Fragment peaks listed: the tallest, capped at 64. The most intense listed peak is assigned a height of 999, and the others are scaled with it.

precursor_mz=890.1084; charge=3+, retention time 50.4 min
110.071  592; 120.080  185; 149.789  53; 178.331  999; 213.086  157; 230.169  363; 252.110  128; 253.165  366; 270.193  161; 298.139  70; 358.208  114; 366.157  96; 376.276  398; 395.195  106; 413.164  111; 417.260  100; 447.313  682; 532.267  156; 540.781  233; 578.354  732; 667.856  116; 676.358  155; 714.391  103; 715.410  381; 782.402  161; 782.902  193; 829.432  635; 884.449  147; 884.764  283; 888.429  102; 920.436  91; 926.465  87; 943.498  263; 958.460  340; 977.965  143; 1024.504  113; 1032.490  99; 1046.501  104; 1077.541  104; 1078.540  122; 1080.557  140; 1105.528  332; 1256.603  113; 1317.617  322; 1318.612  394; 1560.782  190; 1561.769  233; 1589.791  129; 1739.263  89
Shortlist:
#1 LRFPAEDEFPDLSAHNNHMAK[TMT6plex] | confident, 99%
Modifications: a TMT 6/10/11-plex tag on K21 | Formula: C115[13C]4H179N32[15N]O35S | Theoretical neutral mass: 2667.3067 Da | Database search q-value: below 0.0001 | Organism: Homo sapiens
Peak identities: 110.071 imm H | 120.080 imm F | 213.086 internal PD | 230.169 whole tag | 252.110 internal HN | 253.165 b2-NH3 | 270.193 b2 | 298.139 internal PAE | 358.208 y4++ | 376.276 y1 | 413.164 internal PAED | 417.260 b3 | 447.313 y2 | 532.267 y7-NH3++ | 540.781 y7++ | 578.354 y3 | 676.358 y10++ | 714.391 b6 | 715.410 y4 | 782.402 y12++ | 782.902 y12++ iso1 | 920.436 b16++ | 926.465 y6-NH3 | 943.498 y6 | 958.460 b8 | 977.965 y15++ | 1077.541 a9 | 1078.540 a9 iso1 | 1080.557 y7 | 1105.528 b9 | 1317.617 b11 | 1318.612 b11 iso1

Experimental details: Sample from Homo sapiens. Conditions of this sample: material: cultured cells. Cleavage enzyme: trypsin. Fragmentation was carried out by HCD, with Orbitrap Fusion Lumos as the instrument.